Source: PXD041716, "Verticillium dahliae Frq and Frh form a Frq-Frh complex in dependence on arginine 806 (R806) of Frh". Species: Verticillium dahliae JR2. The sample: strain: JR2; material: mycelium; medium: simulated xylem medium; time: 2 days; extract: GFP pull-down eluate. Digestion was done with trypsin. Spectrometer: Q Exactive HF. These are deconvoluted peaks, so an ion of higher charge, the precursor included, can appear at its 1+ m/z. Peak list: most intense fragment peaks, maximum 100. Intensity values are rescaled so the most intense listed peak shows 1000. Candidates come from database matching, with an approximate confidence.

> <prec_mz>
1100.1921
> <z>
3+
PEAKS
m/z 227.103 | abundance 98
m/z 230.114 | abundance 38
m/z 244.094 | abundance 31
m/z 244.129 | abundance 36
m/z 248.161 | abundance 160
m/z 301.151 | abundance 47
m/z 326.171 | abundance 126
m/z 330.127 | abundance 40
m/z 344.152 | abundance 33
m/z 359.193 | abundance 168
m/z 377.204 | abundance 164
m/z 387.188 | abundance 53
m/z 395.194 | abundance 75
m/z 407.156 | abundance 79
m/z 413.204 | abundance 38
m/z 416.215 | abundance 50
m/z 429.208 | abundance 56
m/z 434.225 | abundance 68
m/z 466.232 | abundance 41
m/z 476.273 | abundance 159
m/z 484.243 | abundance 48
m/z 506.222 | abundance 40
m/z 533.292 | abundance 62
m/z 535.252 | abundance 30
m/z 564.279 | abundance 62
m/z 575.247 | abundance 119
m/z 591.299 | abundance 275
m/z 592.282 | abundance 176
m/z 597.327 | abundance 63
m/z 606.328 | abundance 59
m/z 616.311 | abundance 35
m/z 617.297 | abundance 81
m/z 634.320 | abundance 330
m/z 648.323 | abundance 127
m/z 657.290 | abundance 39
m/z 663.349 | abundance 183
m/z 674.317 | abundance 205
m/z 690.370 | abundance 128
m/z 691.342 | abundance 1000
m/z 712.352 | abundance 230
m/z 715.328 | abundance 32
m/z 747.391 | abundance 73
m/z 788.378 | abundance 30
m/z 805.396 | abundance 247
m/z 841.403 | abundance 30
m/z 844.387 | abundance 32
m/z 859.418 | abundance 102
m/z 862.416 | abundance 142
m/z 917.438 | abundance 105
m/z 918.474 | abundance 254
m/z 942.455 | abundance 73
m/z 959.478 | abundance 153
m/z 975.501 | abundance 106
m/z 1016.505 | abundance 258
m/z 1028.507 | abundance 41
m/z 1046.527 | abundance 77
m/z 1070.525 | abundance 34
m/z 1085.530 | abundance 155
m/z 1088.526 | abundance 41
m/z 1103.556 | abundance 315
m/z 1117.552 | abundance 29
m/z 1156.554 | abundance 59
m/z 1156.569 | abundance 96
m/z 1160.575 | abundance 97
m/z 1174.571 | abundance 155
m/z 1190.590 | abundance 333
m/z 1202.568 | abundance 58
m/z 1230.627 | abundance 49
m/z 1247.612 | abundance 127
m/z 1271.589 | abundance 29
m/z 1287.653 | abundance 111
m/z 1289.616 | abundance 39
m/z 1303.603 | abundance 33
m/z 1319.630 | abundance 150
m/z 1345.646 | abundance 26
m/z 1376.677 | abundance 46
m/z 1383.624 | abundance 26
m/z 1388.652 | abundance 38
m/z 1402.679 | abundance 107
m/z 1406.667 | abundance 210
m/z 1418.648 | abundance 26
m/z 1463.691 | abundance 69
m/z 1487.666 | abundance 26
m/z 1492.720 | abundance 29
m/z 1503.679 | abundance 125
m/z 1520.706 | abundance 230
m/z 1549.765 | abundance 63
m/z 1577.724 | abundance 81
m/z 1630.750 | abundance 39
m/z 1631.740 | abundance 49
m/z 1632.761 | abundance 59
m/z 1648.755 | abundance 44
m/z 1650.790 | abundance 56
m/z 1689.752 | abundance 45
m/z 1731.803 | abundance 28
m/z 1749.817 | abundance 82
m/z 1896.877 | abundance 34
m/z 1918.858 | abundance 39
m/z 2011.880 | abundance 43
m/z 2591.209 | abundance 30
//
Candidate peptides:
1. [+57.0215]-KDQYVPEVSALDFTQNSESGQLDVDVETK - 0.70
Measured neutral mass: 3297.554 Da
Annotated peaks: 227.103: int PE, 230.114: int TQ, 244.094: int DQ, 248.161: y2, 301.151: b2, 326.171: int VPE, 330.127: int DVD, 359.193: y3-H2O, 377.204: y3, 387.188: int EVSA, 407.156: int DQY, 413.204: int PEVS, 429.208: b3, 476.273: y4, 484.243: int PEVSA, 506.222: int DQYV, 564.279: a4, 575.247: b4-NH3, 591.299: y5, 592.282: b4, 597.327: int PEVSAL, 663.349: a5, 674.317: b5-NH3, 690.370: y6, 691.342: b5, 788.378: b6, 805.396: y7, 917.438: b7, 918.474: y8, 1016.505: b8, 1028.507: y9-H2O, 1046.527: y9, 1085.530: b9-H2O, 1103.556: b9, 1156.569: b10-H2O, 1174.571: b10, 1190.590: y11, 1247.612: b22^2, 1287.653: b11, 1319.630: y12, 1345.646: b24-H2O^2, 1388.652: y13-H2O, 1402.679: b12, 1406.667: y13, 1503.679: y14-NH3, 1520.706: y14, 1549.765: b13, 1630.750: y15-H2O, 1631.740: y15-NH3, 1632.761: b14-H2O, 1648.755: y15, 1650.790: b14, 1731.803: y16-H2O, 1749.817: y16, 1896.877: y17, 2011.880: y18, 2591.209: b23-H2O